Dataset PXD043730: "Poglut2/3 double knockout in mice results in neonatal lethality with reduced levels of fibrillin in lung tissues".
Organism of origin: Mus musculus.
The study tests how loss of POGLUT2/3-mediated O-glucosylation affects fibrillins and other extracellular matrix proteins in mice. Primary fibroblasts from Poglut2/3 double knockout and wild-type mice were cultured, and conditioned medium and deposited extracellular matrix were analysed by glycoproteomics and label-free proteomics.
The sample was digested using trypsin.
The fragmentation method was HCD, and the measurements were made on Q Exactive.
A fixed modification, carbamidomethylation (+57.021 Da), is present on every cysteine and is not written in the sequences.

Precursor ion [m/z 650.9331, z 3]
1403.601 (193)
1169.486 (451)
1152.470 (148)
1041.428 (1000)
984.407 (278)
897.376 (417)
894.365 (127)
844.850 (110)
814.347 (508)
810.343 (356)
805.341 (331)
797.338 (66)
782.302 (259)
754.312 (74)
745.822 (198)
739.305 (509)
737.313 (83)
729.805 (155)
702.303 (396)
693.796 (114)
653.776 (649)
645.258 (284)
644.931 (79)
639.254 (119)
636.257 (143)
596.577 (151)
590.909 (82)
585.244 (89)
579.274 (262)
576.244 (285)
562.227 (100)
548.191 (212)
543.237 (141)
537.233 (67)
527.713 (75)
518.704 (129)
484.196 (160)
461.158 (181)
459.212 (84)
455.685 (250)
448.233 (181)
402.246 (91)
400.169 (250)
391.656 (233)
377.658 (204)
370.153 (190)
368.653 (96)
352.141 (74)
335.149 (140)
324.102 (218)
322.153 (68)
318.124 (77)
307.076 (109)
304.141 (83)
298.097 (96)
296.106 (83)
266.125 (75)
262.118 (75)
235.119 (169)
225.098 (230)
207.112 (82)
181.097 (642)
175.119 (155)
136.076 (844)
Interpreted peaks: 175.12 (y1 +R); 335.15 (y2 +C); 448.23 (y3 +L); 579.27 (y4 +M); 739.31 (y5 +C); 370.15 (y5^2+); 810.34 (y6 +A); 897.38 (y7 +S); 984.41 (y8 +S); 1041.43 (y9 +G); 1169.49 (y10 +Q); 585.24 (y10^2+); 653.78 (y11^2+ +H); 1403.60 (y12 +P); 702.30 (y12^2+); 745.82 (y13^2+ +S); 814.35 (y14^2+ +H); 543.24 (y14^3+); 894.37 (y15^2+ +C); 596.58 (y15^3+); 324.10 (b2 +YC); 461.16 (b3 +H); 548.19 (b4 +S); 782.30 (b6 +PH); 391.66 (b6^2+); 455.69 (b7^2+ +Q); 484.20 (b8^2+ +G); 527.71 (b9^2+ +S); 318.12 (y2-NH3); 1152.47 (y10-NH3); 576.24 (y10-H2O^2+); 693.80 (y12-NH3^2+); 737.31 (y13-NH3^2+); 805.34 (y14-H2O^2+); 518.70 (b9-H2O^2+); 562.23 (b10-H2O^2+); 296.11 (a2); 754.31 (a6); 644.93 (precursor-H2O^3+); 645.26 (precursor-NH3^3+); 225.10 (int(HS)); 235.12 (int(PH)); 266.13 (int(HQ)); 298.10 (int(CH)); 304.14 (int(HSP-H2O)); 322.15 (int(HSP)); 459.21 (int(HSPH)); 136.08 (immonium Y)
Match: YCHSPHQGSSACMLCR
Probability correct: 0.99
PTMs: only the fixed ones | Elemental formula: C77H119N27O25S4 | Calculated mass: 1949.7753 Da | Share of listed intensity explained: 83% | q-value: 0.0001 | Protein match: Dickkopf-related protein 2 (Dkk2, Q9QYZ8) | Protein's organism: Mus musculus | Observed mass: 1949.777 Da